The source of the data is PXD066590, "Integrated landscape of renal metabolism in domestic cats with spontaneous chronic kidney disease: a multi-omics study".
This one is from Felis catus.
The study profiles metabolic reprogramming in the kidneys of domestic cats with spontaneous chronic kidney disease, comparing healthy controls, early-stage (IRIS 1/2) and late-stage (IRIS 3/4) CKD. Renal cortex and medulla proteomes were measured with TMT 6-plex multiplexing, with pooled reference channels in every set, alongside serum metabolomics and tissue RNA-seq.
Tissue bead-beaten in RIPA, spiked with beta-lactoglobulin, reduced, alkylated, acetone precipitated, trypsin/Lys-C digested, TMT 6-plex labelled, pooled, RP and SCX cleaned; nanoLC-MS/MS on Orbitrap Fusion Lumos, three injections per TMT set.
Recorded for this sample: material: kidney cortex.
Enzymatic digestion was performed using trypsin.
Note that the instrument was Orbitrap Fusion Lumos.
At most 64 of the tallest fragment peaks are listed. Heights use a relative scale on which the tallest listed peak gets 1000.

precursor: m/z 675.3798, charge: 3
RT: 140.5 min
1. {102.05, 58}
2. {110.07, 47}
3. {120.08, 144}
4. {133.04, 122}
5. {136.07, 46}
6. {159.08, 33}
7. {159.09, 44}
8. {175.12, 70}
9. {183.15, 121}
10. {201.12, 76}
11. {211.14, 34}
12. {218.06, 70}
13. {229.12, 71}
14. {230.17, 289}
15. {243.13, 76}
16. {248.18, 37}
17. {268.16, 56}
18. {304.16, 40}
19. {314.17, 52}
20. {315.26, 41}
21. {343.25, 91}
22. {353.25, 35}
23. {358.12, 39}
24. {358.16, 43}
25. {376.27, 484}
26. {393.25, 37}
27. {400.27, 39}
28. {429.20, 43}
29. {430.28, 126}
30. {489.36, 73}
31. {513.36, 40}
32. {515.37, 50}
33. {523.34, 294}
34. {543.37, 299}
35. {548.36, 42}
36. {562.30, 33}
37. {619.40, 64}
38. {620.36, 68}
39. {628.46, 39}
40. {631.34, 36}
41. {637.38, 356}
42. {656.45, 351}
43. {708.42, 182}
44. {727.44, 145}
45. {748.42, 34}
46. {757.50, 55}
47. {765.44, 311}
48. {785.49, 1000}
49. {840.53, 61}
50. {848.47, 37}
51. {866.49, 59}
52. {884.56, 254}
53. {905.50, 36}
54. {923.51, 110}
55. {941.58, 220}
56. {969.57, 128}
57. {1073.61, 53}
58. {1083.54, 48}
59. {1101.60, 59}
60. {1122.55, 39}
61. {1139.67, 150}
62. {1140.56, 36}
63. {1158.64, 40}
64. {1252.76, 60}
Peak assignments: 102.05 is Imm-E; 120.08 is Imm-F; 133.04 is Imm-C(cam); 159.08 is int. GT; 201.12 is int. SL; 218.06 is int. GC(cam); 229.12 is int. EV; 230.17 is whole tag; 243.13 is int. LE; 315.26 is a1; 343.25 is b1; 376.27 is y1; 430.28 is b2; 515.37 is a3; 523.34 is y2; 543.37 is b3; 620.36 is y3-NH3; 628.46 is a4; 637.38 is y3; 656.45 is b4; 708.42 is y4; 748.42 is y5-NH3; 757.50 is a5; 765.44 is y5; 785.49 is b5; 848.47 is y6-H2O; 866.49 is y6; 884.56 is b6; 905.50 is y7-H2O; 923.51 is y7; 941.58 is b7; 1073.61 is a8; 1083.54 is y8; 1101.60 is b8; 1122.55 is y9-H2O; 1140.56 is y9; 1158.64 is b9
Peptide call: (tmt)-LSLLEVGC(cam)GTGANFK(tmt) (near certain)
PTMs: a TMT 6/10/11-plex tag on the N-terminus, carbamidomethylation on C8 and a TMT 6/10/11-plex tag on K15
Formula: C84[13C]8H152N20[15N]2O26S
Calculated mass: 2023.1178 Da
Explained intensity: 78%
Protein: Methyltransferase type 11 domain-containing protein (METTL7A, A0ABI8ADC6)
Protein positions: 72-86
Measured neutral mass: 2023.118 Da
Order not fixed by the main ion series: none